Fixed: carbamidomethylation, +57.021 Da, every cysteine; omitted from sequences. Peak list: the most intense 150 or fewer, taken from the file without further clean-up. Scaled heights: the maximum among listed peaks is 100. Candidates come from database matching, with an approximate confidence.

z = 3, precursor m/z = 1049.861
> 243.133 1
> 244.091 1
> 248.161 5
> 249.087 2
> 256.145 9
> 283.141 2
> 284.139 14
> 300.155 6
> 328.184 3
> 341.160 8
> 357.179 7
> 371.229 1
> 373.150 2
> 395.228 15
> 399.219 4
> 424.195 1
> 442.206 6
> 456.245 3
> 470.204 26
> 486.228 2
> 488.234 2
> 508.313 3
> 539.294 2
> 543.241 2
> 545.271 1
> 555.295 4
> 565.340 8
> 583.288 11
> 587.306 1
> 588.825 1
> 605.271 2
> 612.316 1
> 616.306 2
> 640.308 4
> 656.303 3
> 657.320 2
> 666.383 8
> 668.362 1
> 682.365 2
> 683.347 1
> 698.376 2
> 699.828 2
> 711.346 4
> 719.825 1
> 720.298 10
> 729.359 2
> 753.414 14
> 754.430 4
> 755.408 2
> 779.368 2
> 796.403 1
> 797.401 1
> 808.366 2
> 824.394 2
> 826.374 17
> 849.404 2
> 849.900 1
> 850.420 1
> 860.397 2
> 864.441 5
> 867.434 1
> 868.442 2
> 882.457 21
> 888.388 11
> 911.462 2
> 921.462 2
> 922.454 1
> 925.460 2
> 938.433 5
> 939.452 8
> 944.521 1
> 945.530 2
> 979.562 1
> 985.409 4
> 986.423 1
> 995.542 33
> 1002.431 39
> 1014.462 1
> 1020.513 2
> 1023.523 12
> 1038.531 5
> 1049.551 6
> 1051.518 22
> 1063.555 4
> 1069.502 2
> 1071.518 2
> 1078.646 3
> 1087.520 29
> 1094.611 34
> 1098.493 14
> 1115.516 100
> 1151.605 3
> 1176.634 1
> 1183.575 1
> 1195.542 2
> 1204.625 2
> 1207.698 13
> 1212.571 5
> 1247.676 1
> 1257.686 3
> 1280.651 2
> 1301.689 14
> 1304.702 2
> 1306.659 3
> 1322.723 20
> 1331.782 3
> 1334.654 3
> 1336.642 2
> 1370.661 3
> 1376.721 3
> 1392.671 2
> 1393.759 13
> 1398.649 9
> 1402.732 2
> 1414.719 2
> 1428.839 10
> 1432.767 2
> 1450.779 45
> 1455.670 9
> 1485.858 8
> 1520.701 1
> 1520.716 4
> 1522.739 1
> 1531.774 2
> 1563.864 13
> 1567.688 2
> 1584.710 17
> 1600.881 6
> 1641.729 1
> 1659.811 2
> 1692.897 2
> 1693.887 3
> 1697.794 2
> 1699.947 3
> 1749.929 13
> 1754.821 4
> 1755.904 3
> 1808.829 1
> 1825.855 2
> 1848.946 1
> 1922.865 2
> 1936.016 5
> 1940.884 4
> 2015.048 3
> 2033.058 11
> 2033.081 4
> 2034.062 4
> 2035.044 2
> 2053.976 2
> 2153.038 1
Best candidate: TM[+15.9949]AERDPANLPWGELGADIVIESTGIFTK (confidence 0.99)
Modified residues: oxidation on M2
Formula: C139H219N35O46S
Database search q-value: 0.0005
Protein: Glyceraldehyde-3-phosphate dehydrogenase 2 (gap2, A0ABY3Z951)
Neutral mass: 3146.561 Da
Annotated peaks: internal EL 243.133, internal GAD 244.091, y2 248.161, b2 249.087, internal PW-CO 256.145, internal PAN 283.141, internal PW 284.139, internal GEL 300.155, internal PWG 341.160, internal GELG 357.179, internal WGE 373.150, y3 395.228, internal PWGE 470.204, y4 508.313, y10-NH3++ 539.294, y5 565.340, internal PWGEL 583.288, b5 605.271, internal PWGELG 640.308, b6-CH4SO 656.303, y6 666.383, b12++ 699.828, b13-NH3++ 719.825, b6 720.298, y7 753.414, b8-CH4SO 824.394, b15++ 849.404, b15++ M+1 849.900, a8 860.397, y8-H2O 864.441, y8 882.457, b8 888.388, b9-CH4SO 938.433, b9-NH3 985.409, y9 995.542, b9 1002.431, b10-CH4SO 1051.518, a10 1087.520, y10 1094.611, b10-NH3 1098.493, b10 1115.516, b11-NH3 1195.542, y11 1207.698, b11 1212.571, y12-H2O 1304.702, y12 1322.723, b12-CH4SO 1334.654, a12 1370.661, y13-NH3 1376.721, y13 1393.759, b12 1398.649, y26++ 1414.719, y14-H2O 1432.767, y14 1450.779, b13 1455.670, b14-CH4SO 1520.716, y15 1563.864, b14-NH3 1567.688, b14 1584.710, y16 1692.897, y16 M+1 1693.887, b15 1697.794, y17 1749.929, b16 1754.821, b17-NH3 1808.829, b17 1825.855, b18-H2O 1922.865, y18 1936.016, b18 1940.884, y19-H2O 2015.048, y19 2033.058, y19 M+1 2034.062, b19 2053.976, b20 2153.038

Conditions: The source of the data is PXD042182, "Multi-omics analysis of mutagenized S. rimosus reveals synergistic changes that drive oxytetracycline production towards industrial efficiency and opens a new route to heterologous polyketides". Taxonomy: Streptomyces rimosus subsp. rimosus. Experimental condition: material: cells. Proteins were proteolysed with trypsin. Measured on Q Exactive HF. Fragments with a clear isotope pattern were recalculated as singly charged ions.